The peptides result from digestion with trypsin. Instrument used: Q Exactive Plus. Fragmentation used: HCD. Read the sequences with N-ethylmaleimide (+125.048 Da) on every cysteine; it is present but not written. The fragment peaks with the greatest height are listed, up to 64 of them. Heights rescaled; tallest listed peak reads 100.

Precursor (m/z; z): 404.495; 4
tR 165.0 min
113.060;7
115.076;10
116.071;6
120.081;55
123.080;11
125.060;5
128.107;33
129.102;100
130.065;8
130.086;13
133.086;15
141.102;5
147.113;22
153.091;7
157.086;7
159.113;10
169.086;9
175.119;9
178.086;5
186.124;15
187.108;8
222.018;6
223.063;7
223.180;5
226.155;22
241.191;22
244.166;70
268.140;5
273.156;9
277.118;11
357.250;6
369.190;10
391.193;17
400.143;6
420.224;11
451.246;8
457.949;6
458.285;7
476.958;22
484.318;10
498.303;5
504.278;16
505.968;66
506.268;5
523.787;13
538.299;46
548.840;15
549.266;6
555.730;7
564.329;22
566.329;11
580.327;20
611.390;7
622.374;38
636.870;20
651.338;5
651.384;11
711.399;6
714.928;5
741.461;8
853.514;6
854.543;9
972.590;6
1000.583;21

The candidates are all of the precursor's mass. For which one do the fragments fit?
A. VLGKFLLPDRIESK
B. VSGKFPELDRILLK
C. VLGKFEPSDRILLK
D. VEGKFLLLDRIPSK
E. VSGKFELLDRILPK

E: VSGKFELLDRILPK. Ion matches (b and y): 2 for A, 8 for B, 2 for C, 2 for D and 13 for E.

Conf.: firm, 99%
Ion assignments: 147.113 (y1 +K); 244.166 (y2 +P); 357.250 (y3 +L); 741.461 (y6 +DRI); 854.543 (y7 +L); 484.318 (y8(2+) +L); 548.840 (y9(2+) +E); 622.374 (y10(2+) +F); 457.949 (y11(3+) +K); 714.928 (y12(2+) +G); 476.958 (y12(3+)); 505.968 (y13(3+) +S); 187.108 (b2 +VS); 129.102 (y1-H2O); 130.086 (y1-NH3); 226.155 (y2-H2O); 159.113 (a2); 273.156 (internal-SGK); 420.224 (internal-SGKF); 498.303 (internal-LLDR); 120.081 (immonium F); 458.285 (y11(3+) 13C)